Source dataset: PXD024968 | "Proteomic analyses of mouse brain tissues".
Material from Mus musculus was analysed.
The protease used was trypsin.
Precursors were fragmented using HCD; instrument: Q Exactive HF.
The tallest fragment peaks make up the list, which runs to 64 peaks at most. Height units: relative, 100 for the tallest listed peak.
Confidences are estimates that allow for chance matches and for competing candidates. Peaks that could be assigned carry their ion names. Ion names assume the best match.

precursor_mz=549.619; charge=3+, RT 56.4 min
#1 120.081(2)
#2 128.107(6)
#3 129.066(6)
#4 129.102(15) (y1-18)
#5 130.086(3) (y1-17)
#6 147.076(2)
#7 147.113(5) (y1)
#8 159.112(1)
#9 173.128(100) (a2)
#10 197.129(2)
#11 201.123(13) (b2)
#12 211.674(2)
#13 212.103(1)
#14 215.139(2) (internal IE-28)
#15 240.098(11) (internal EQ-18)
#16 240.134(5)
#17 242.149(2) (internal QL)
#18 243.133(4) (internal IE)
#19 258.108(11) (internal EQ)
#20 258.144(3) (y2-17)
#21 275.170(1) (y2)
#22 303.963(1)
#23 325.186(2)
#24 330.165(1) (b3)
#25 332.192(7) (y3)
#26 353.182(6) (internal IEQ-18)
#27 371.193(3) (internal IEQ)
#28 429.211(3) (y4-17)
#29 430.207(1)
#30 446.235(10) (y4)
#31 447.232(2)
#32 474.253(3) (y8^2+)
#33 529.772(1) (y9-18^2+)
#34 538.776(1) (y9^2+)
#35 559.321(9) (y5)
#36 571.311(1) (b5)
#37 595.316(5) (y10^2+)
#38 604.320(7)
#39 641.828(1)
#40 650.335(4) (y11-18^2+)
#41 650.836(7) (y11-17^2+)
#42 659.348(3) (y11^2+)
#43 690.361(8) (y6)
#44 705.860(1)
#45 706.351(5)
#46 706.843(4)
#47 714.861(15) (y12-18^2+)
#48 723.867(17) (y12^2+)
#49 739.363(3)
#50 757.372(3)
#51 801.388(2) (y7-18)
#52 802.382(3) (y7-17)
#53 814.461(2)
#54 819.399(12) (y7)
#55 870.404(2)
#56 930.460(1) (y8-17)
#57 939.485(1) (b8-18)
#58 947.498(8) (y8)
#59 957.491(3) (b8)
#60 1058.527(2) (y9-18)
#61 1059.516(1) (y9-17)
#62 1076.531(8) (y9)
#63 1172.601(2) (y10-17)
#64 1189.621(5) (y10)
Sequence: SIEQLEKEMLNGQK, probability 99%
Monoisotopic mass: 1645.8345 Da
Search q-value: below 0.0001
Precursor neutral mass: 1645.835 Da
Order taken from the database: S1-I2